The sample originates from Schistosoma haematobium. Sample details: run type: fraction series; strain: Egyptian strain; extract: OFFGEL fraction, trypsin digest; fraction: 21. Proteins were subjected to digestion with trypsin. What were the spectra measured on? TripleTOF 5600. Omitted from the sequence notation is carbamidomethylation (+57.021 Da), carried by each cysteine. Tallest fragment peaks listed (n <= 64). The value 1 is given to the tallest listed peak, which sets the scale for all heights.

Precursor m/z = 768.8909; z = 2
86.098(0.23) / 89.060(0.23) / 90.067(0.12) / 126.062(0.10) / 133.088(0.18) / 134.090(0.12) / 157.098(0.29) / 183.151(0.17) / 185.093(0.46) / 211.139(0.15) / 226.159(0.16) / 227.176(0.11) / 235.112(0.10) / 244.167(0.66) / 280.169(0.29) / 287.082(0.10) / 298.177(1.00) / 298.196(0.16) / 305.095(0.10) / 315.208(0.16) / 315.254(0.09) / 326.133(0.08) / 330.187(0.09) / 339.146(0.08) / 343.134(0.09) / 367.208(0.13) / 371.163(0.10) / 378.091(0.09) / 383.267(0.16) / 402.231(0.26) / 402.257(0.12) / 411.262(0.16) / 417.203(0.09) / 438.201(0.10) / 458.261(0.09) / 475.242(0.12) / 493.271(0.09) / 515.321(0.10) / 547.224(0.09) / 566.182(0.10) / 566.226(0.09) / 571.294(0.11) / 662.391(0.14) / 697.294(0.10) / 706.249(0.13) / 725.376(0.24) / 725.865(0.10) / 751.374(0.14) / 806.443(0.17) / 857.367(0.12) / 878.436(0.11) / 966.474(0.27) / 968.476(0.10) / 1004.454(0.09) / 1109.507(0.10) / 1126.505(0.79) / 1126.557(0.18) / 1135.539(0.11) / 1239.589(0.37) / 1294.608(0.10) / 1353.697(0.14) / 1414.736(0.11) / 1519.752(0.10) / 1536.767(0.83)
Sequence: SPLLCCGSFISAPK
How sure: strong
Modifications: only the fixed ones
Theoretical neutral mass: 1535.7476 Da
Explained intensity: 61%
Cleavages seen: 11 of 13
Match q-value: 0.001
Precursor neutral mass: 1535.767 Da
Marked peaks: 86.098 = immonium L/I; 157.098 = a2; 185.093 = b2; 227.176 = internal LL; 244.167 = y2; 280.169 = b3-18; 287.082 = internal CGS-18; 298.177 = b3; 305.095 = internal CGS; 315.208 = y3; 378.091 = internal CCG; 383.267 = a4; 402.231 = y4; 411.262 = b4; 515.321 = y5; 571.294 = b5; 662.391 = y6; 725.376 = y13(2+); 806.443 = y8; 857.367 = b8-18; 966.474 = y9; 1126.505 = y10; 1135.539 = b10; 1239.589 = y11; 1536.767 = prec